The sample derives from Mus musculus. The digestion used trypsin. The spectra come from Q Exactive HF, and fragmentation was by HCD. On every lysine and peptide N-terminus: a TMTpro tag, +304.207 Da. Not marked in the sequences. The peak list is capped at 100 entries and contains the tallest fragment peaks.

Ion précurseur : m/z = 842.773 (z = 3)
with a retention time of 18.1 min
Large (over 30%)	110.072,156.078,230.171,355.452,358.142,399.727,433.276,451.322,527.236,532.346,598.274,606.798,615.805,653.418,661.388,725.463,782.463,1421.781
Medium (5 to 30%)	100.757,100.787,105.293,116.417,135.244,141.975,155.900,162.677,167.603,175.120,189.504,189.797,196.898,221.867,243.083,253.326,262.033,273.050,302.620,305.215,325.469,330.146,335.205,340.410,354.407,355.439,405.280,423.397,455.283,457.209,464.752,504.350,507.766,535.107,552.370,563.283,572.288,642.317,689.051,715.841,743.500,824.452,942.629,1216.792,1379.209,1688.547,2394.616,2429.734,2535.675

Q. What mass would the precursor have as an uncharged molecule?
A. The m/z less the proton mass (1.00728), all multiplied by 3, is 2525.297 Da.

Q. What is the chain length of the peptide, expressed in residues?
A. 19 amino acid residues.

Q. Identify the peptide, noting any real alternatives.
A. GIGHEESESAESGAVETTK
Estimated confidence: very high
Not ruled out: none found

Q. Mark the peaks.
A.
imm H 110.072
cleaved tag 305.215
b(4) 2+ 335.205
b(5) 2+ 399.727
y(1) 451.322
a(3) 504.350
b(7) 2+ 507.766
b(3) 532.346
y(2) 552.370
b(8)-H2O 2+ 563.283
b(8) 2+ 572.288
b(9)-H2O 2+ 606.798
b(9) 2+ 615.805
b(10)-H2O 2+ 642.317
y(3) 653.418
b(11) 2+ 715.841
y(4) 782.463

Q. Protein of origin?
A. Interferon-gamma-inducible GTPase 10 (Gm12250, Q0GUM3), residues 90 to 108.